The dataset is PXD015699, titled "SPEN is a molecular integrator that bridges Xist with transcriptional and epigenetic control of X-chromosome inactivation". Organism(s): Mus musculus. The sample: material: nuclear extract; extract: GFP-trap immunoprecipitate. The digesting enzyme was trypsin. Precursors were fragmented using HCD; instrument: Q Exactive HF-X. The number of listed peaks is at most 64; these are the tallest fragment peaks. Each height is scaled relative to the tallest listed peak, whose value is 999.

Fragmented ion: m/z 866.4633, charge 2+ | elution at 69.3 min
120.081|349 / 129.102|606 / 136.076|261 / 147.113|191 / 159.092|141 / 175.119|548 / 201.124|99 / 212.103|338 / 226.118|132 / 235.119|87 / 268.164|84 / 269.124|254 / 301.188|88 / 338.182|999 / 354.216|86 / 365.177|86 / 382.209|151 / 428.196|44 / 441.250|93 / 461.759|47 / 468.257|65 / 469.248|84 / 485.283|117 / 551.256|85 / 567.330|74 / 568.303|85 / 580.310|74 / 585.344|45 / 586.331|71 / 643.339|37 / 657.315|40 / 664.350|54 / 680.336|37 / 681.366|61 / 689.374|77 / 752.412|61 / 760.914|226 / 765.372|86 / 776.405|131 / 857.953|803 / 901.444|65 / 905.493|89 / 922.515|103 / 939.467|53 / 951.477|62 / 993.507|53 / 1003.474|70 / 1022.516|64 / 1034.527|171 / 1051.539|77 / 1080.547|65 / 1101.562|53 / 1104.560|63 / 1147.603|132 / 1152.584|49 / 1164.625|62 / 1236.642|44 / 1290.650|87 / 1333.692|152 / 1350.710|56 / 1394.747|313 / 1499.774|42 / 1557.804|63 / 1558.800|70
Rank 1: NPGLWLESVRLEYR
P(correct): 0.99
Lower-ranked matches: -
Modifications: none
Molecular formula: C79H122N22O22
Theoretical neutral mass: 1730.9104 Da
Precursor mass error: +0.9 ppm
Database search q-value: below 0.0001
Protein's organism: Mus musculus
Neutral mass: 1730.912 Da
Fragment annotation:
120.081|349 n/a / 129.102|606 n/a / 136.076|261 immonium Y / 147.113|191 n/a / 159.092|141 immonium W / 175.119|548 y1 / 201.124|99 n/a / 212.103|338 b2 / 226.118|132 n/a / 235.119|87 n/a / 268.164|84 int(PGL) / 269.124|254 b3 / 301.188|88 n/a / 338.182|999 y2 / 354.216|86 a4 / 365.177|86 n/a / 382.209|151 b4 / 428.196|44 n/a / 441.250|93 n/a / 461.759|47 y7²⁺ / 468.257|65 n/a / 469.248|84 n/a / 485.283|117 n/a / 551.256|85 b5-NH3 / 567.330|74 int(PGLWL) / 568.303|85 b10-NH3²⁺ / 580.310|74 y4 / 585.344|45 n/a / 586.331|71 n/a / 643.339|37 n/a / 657.315|40 n/a / 664.350|54 b6-NH3 / 680.336|37 n/a / 681.366|61 b6 / 689.374|77 n/a / 752.412|61 n/a / 760.914|226 y12²⁺ / 765.372|86 n/a / 776.405|131 n/a / 857.953|803 p-NH3²⁺ / 901.444|65 n/a / 905.493|89 n/a / 922.515|103 y7 / 939.467|53 n/a / 951.477|62 n/a / 993.507|53 n/a / 1003.474|70 n/a / 1022.516|64 n/a / 1034.527|171 y8-NH3 / 1051.539|77 n/a / 1080.547|65 n/a / 1101.562|53 n/a / 1104.560|63 n/a / 1147.603|132 y9-NH3 / 1152.584|49 n/a / 1164.625|62 n/a / 1236.642|44 n/a / 1290.650|87 n/a / 1333.692|152 y10-NH3 / 1350.710|56 y10 / 1394.747|313 b12 / 1499.774|42 n/a / 1557.804|63 b13 / 1558.800|70 b13 M+1